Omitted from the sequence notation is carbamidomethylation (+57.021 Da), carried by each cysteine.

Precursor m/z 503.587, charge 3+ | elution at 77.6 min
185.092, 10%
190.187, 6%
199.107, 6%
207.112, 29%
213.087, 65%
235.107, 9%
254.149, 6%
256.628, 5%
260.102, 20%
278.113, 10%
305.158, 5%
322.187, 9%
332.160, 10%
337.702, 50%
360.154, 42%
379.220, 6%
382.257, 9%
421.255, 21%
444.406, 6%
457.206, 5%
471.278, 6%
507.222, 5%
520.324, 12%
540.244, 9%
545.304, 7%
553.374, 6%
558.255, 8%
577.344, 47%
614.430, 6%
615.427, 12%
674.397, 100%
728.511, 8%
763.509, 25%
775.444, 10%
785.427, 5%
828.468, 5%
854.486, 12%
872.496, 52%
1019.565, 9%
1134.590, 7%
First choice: [+43.0058]-SFPDFPTPGVVFR, probability 0.99
Modified residues: carbamylation on the N-terminus; Chemical formula: C72H101N17O19; Bonds covered: 10 of 12; Order not fixed by the main ion series: S1-F2, F12-R13
Explained peaks: 322.187 y(2), 421.255 y(3), 520.324 y(4), 577.344 y(5), 674.397 y(6), 337.702 y(6)²⁺, 775.444 y(7), 872.496 y(8), 1019.565 y(9), 1134.590 y(10), 278.113 b(2), 305.158 y(2)-NH3, 379.220 y(7)-H2O²⁺, 854.486 y(8)-H2O, 260.102 b(2)-H2O, 185.092 int. PD-CO, 199.107 int. PT, 213.087 int. PD, 254.149 int. PGV, 360.154 int. FPD, 457.206 int. PDFP, 507.222 int. FPDF, 558.255 int. PDFPT

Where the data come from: The biological material was derived from Homo sapiens. Experimental condition: strain: BT-474; material: cultured breast cancer cells; extract: full proteome, hydrophilic strong anion exchange fractionation; fraction: 6. Cleaved with trypsin. Fragmentation | HCD.